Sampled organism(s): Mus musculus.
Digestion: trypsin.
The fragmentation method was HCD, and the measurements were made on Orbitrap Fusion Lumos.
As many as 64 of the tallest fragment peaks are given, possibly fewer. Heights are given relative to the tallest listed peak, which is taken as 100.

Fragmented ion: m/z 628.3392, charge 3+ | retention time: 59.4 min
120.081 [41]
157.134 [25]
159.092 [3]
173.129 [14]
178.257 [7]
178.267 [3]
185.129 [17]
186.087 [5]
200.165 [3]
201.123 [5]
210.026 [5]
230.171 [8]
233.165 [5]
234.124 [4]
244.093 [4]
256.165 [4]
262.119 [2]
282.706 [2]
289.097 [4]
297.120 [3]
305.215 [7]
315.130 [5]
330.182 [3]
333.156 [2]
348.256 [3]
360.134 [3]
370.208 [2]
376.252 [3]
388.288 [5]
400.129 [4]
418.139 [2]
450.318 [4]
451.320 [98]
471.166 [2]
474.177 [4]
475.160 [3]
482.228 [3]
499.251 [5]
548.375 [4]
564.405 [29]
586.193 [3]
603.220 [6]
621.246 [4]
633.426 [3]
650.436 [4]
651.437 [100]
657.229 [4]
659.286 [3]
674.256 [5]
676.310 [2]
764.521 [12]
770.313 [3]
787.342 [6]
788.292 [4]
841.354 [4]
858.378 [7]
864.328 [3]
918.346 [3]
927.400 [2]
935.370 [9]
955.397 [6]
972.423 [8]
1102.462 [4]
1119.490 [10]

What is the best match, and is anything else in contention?
AIANEC[Carbamidomethyl]QANFISIK[TMTpro]
ID confidence: 0.99
Runners-up: n/a

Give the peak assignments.
651.437 → y3
451.320 → y1
120.081 → F immonium
564.405 → y2
157.134 → a2
185.129 → b2
173.129 → internal IS-CO
764.521 → y4
1119.490 → b10
972.423 → b9
305.215 → intact tag
858.378 → b8
787.342 → b7
955.397 → b9-NH3
186.087 → internal AN
499.251 → b5
315.130 → internal ANE
201.123 → internal IS
289.097 → internal C[Carbamidomethyl]Q
841.354 → b8-NH3
1102.462 → b10-NH3
256.165 → b3
474.177 → internal C[Carbamidomethyl]QAN
234.124 → internal NF-CO
400.129 → internal EC[Carbamidomethyl]Q-H2O
244.093 → internal NE
633.426 → y3-H2O
659.286 → b6
770.313 → b7-NH3
475.160 → internal ANEC[Carbamidomethyl]
360.134 → internal C[Carbamidomethyl]QA
482.228 → b5-NH3
297.120 → internal ANE-H2O
262.119 → internal NF
282.706 → y2 2+
418.139 → internal EC[Carbamidomethyl]Q
370.208 → b4
333.156 → internal ANF

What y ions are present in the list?
y1, y2, y3 and y4.

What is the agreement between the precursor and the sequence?
The error is +0.8 ppm, given a calculated m/z of 628.3387.

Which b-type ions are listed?
b2, b3, b4, b5, b6, b7, b8, b9 and b10.

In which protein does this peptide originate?
Transitional endoplasmic reticulum ATPase (Vcp, Q01853), residues 530 to 543.